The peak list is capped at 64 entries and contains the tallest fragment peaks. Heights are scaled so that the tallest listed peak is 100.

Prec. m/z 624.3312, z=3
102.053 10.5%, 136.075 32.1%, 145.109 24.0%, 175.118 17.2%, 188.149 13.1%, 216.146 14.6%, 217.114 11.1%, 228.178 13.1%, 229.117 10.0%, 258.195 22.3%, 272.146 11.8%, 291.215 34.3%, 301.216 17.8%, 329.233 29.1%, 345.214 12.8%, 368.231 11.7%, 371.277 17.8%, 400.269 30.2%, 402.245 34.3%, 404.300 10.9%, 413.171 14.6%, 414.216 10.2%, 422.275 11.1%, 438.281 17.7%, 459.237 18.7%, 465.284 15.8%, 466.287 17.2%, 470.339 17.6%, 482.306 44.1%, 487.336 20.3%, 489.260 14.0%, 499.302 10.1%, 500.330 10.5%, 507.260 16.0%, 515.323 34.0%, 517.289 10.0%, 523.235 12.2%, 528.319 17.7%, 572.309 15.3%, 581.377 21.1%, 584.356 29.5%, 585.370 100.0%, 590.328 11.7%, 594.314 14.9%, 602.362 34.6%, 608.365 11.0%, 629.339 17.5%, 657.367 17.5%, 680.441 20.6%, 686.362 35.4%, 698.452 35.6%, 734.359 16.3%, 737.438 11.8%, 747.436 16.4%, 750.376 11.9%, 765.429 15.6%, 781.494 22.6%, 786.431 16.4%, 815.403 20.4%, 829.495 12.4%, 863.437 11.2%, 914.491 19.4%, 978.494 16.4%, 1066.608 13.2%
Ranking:
- (itraq4)-LIVDLMYEGGISNM(ox)R - leaning
- (itraq4)-LIVDLM(ox)YEGGISNMR - doubtful
Precursor neutral mass: 1869.972 Da
Assigned peaks (best match): 175.118 = y1, 523.235 = y4, 258.195 = b1, 371.277 = b2, 470.339 = b3, 585.370 = b4, 698.452 = b5, 829.495 = b6, 572.309 = y5-CH4SO, 629.339 = y6-CH4SO, 815.403 = y8-CH4SO, 680.441 = b5-H2O, 102.053 = imm E, 136.075 = imm Y, 145.109 = tag ion

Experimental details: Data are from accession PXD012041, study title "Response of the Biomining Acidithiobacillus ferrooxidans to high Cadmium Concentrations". Source species: Acidithiobacillus ferrooxidans ATCC 53993. Conditions of this sample: strain: ATCC 53993; material: cells; itraq mix: control (114), adapted to 100 mM CdSO4 (115), 60 min shock in 75 mM CdSO4 (116). Cleaved with trypsin. Instrument | TripleTOF 5600.